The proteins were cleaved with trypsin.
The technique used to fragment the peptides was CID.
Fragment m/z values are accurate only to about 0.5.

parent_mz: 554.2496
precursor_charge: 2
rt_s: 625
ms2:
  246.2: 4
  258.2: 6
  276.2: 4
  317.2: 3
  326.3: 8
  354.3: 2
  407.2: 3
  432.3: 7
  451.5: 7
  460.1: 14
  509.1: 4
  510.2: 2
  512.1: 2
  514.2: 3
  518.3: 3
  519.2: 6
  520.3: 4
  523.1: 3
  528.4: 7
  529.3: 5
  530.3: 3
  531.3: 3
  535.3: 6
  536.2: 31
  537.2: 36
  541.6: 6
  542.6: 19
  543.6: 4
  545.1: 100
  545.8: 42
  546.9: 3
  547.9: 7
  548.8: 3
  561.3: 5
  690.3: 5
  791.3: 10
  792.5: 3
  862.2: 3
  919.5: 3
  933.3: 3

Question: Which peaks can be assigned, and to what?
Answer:
246.2  y2
432.3  y4
460.1  y8^2
519.2  a5
545.1  parent-18^2
561.3  y5
690.3  y6
791.3  y7 or b7
862.2  b8
919.5  y8

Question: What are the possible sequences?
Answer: STQTEEDAAR
Confidence: 0.99
Alternative assignments: none